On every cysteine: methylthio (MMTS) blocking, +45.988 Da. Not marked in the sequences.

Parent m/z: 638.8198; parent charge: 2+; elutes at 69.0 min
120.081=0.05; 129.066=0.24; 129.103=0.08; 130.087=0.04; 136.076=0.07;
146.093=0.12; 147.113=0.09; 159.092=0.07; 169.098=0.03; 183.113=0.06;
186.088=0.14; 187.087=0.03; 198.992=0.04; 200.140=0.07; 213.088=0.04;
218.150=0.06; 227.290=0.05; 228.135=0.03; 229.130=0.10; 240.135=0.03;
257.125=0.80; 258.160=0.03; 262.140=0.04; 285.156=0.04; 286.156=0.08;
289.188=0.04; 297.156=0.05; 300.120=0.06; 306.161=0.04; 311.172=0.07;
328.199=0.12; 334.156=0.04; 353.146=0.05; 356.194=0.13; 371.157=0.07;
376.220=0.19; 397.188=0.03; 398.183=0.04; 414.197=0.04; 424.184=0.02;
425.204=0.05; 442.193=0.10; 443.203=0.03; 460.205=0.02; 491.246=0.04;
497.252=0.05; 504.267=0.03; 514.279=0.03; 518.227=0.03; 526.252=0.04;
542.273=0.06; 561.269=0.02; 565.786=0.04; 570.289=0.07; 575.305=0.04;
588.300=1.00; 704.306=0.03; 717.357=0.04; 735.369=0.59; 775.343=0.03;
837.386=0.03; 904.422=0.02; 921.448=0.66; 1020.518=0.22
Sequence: AGQVWFPDSAAK
Estimated confidence: 0.99
PTMs: none
Molecular formula: C59H85N15O17
Calculated monoisotopic mass: 1275.6248 Da
Bond coverage: 10 of 11
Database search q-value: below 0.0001
Residues whose order the peaks leave open: A1-G2
Peak assignments: [(120.081, "immonium F"), (129.066, "b2"), (129.103, "y1-H2O"), (130.087, "y1-NH3"), (147.113, "y1"), (159.092, "immonium W"), (186.088, "internal GQ"), (200.140, "y2-H2O"), (213.088, "internal PD"), (218.150, "y2"), (228.135, "internal QV"), (229.130, "a3"), (257.125, "b3"), (258.160, "internal VW-CO"), (285.156, "internal GQV"), (286.156, "internal VW"), (289.188, "y3"), (300.120, "internal PDS"), (306.161, "internal WF-CO"), (328.199, "a4"), (334.156, "internal WF"), (356.194, "b4"), (371.157, "internal PDSA"), (376.220, "y4"), (442.193, "internal PDSAA"), (491.246, "y5"), (514.279, "a5"), (542.273, "b5"), (565.786, "y10-H2O²⁺"), (570.289, "y6-H2O"), (588.300, "y6"), (717.357, "y7-H2O"), (735.369, "y7"), (904.422, "y8-NH3"), (921.448, "y8"), (1020.518, "y9")]

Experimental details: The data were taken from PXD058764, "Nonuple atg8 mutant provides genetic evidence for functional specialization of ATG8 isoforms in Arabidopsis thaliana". The sample analysed here came from Arabidopsis thaliana. The sample: strain: Col-0; material: seedlings, 7-day-old; extract: streptavidin pull-down of biotinylated proteins, on-bead trypsin digest. The protein sample was treated with trypsin for digestion. Which instrument and fragmentation? Orbitrap Exploris 480 and HCD.